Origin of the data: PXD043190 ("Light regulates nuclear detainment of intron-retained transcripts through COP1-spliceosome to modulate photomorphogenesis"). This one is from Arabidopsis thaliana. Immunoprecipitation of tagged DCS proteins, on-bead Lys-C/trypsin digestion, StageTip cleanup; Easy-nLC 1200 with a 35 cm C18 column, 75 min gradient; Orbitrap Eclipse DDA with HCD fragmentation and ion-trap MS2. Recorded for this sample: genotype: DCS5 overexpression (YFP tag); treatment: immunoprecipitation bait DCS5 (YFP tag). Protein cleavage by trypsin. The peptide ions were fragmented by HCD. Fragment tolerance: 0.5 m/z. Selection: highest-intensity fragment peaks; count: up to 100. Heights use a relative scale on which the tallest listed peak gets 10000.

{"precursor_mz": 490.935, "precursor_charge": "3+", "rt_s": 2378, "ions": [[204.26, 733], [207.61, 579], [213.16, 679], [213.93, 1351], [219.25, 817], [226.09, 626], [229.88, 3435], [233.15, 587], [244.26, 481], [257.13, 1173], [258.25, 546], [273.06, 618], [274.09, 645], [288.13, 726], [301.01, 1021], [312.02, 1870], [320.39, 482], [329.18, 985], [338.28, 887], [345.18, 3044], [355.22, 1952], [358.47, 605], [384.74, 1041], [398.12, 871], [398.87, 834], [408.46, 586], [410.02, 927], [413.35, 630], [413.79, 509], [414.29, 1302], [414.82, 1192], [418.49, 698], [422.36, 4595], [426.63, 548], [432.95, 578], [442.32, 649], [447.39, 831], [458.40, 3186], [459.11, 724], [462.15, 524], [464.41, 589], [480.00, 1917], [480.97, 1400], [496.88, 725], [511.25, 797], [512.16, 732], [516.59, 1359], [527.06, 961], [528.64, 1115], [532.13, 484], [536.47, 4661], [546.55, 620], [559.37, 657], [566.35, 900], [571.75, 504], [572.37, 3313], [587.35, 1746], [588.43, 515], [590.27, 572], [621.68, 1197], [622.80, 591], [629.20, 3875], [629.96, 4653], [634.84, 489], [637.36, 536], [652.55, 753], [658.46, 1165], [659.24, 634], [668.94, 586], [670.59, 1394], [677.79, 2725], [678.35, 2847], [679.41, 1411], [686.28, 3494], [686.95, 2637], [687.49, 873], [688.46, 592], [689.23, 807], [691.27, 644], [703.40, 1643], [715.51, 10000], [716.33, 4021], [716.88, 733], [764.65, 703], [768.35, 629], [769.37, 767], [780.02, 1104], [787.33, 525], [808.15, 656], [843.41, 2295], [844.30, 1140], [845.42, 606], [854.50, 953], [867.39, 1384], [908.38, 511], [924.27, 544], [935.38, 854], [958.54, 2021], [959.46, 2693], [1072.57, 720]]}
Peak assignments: b_2+ 213.93; y_4++ 229.88; y_2-NH3+ or b_5++ 257.13; y_2+ 274.09; a_3+ 301.01; b_3-NH3+ 312.02; b_3+ 329.18; y_3+ 345.18; y_8++ 422.36; y_4+ 458.40; y_9++ 480.00; y_10++ 536.47; y_5+ 587.35; y_5+ 13C 588.43; y_12++ 629.20; y_6+ 658.46; y_13++ 686.28; y_7+ 715.51; y_7+ 13C 716.33; y_8+ 843.41; y_8+ 13C 844.30; y_9+ 958.54
Best candidate: VNDALDKGAEIAVR
Posterior probability: 99%
Not ruled out: none close
Molecular formula: C62H107N19O22
Theoretical neutral mass: 1469.7838 Da
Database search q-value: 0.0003
Neutral mass: 1469.783 Da
Residues the ladder does not order: V13-R14